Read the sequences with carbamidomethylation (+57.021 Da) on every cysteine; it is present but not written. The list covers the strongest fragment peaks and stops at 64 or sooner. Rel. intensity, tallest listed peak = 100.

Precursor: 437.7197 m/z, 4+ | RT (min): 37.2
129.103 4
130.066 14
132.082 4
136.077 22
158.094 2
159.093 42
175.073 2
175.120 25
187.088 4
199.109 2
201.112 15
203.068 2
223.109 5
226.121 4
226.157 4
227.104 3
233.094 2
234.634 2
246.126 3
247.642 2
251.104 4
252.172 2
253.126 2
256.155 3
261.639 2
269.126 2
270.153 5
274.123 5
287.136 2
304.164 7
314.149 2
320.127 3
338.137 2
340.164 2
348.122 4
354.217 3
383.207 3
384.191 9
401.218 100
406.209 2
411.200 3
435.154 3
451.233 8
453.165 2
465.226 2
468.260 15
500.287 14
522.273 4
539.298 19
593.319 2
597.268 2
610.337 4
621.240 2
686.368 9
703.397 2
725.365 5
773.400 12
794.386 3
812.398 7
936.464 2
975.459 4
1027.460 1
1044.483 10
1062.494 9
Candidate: KPQNAADSYSWVPER
Reliability: 99%
PTMs: none; Chemical formula: C77H114N22O25; Precursor mass error: +9.8 ppm; Explained intensity: 88%; Bond coverage: 13 of 14; Source protein: Complement component C1q receptor (CD93, Q9NPY3); Residues: 620-634; Neutral mass: 1746.850 Da; Order not shown by the fragments: K1-P2
Explained peaks:
ion	m/z
y_1 +R	175.12
y_2 +E	304.16
y_3 +P	401.22
y_3++	201.11
y_4 +V	500.29
y_5 +W	686.37
y_6 +S	773.40
y_7 +Y	936.46
b_2 +KP	226.16
b_3 +Q	354.22
b_4 +N	468.26
b_4++	234.63
b_5 +A	539.30
b_5++	270.15
b_6 +A	610.34
b_7 +D	725.37
b_8 +S	812.40
b_9 +Y	975.46
b_10 +S	1062.49
y_1-NH3	158.09
y_2-NH3	287.14
y_3-H2O	383.21
y_3-NH3	384.19
b_4-NH3	451.23
b_4-NH3++	226.12
b_5-NH3	522.27
b_5-NH3++	261.64
b_8-H2O	794.39
b_10-H2O	1044.48
internal DS-CO	175.07
internal PE-CO	199.11
internal DS	203.07
internal SY-CO	223.11
internal PE	227.10
internal SY-H2O	233.09
internal SW-CO	246.13
internal SY	251.10
internal SW	274.12
internal QNA	314.15
internal SYS-H2O	320.13
internal SYS	338.14
internal PQN	340.16
internal PQNA	411.20
internal DSYS	453.17
internal PQNAAD	597.27
imm Y	136.08
imm W	159.09

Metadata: Biological source: Homo sapiens. Peptides were generated by digestion with trypsin. Fragmentation type: HCD.